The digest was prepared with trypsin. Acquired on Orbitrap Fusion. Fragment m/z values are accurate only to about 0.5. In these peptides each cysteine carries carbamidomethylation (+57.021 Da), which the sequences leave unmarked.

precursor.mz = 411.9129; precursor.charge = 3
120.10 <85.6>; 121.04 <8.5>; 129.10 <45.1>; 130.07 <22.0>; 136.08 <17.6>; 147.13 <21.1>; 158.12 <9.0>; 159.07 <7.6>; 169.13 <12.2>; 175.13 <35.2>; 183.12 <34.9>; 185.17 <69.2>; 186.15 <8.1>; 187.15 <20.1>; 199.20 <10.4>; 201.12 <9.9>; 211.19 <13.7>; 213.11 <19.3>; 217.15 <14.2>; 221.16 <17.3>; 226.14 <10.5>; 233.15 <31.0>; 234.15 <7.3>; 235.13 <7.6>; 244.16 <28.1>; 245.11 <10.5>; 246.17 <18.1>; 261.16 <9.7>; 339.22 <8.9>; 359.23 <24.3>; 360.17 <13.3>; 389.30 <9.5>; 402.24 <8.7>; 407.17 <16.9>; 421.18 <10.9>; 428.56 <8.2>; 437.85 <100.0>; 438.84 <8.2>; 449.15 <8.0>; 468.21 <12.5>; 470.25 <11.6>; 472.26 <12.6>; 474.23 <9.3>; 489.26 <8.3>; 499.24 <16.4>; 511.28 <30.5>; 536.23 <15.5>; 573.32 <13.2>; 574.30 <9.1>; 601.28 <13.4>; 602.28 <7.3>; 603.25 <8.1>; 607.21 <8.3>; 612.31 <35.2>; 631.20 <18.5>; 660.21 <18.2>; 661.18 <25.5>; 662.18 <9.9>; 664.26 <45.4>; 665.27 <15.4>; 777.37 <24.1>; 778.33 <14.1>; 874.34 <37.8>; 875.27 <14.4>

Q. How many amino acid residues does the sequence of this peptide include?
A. Its length is 10 residues.

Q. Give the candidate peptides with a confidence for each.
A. VLFPIKEYPK
Confidence: 99%
Runners-up: n/a

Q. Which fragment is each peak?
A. [(120.10, "Imm-F"), (129.10, "y1-H2O"), (136.08, "Imm-Y"), (147.13, "y1"), (185.17, "a2"), (213.11, "b2"), (226.14, "y2-H2O"), (244.16, "y2"), (389.30, "y6++"), (407.17, "y3"), (437.85, "y7++"), (511.28, "y8++"), (536.23, "y4"), (664.26, "y5"), (665.27, "y5 isotope"), (777.37, "y6"), (778.33, "y6 isotope"), (874.34, "y7"), (875.27, "y7 isotope")]

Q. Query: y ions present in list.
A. y1, y2, y3, y4, y5, y6, y7 and y8.

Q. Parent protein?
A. QKR58E-1 (qkr58E-1, O44435, Drosophila melanogaster), residues 117 to 126.